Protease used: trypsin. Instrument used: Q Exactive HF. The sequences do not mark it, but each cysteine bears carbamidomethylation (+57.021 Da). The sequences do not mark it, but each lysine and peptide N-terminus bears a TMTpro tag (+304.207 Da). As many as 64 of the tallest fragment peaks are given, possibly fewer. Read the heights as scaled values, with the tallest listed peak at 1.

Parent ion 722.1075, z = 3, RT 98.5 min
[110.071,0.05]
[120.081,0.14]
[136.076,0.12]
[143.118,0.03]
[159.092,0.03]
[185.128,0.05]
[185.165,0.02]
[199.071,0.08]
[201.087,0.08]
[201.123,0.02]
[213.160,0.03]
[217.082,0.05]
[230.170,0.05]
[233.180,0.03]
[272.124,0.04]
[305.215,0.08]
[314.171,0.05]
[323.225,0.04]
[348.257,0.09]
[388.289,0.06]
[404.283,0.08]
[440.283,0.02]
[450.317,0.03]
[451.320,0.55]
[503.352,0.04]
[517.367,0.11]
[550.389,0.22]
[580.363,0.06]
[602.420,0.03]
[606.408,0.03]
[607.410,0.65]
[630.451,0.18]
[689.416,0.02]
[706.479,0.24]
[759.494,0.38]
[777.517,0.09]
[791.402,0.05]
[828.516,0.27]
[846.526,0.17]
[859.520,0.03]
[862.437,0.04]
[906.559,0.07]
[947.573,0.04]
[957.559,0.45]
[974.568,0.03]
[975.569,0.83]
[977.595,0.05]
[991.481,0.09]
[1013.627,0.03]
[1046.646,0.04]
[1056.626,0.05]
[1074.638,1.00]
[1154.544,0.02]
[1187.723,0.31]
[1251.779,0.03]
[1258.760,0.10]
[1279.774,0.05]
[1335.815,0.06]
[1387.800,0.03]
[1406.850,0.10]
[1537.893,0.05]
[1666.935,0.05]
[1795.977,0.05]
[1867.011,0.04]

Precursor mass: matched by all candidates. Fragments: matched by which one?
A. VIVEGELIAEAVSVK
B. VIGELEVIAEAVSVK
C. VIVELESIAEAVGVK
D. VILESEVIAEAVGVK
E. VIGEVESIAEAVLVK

Select D (VILESEVIAEAVGVK). b and y ions that find a matching peak: 4 for A, 4 for B, 13 for C, 17 for D and 4 for E.

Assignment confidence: 99%
Labelled peaks:
451.320 → y1
550.389 → y2
607.410 → y3
706.479 → y4
777.517 → y5
906.559 → y6
977.595 → y7
404.283 → b1
517.367 → b2
630.451 → b3
759.494 → b4
846.526 → b5
975.569 → b6
1074.638 → b7
1187.723 → b8
1258.760 → b9
1387.800 → b10
828.516 → b5-H2O
957.559 → b6-H2O
1056.626 → b7-H2O
947.573 → a6
1046.646 → a7
185.128 → int. IA
185.165 → int. VI-CO
199.071 → int. ES-H2O
201.087 → int. AE
213.160 → int. VI
217.082 → int. ES
272.124 → int. AEA
314.171 → int. IAE
305.215 → intact tag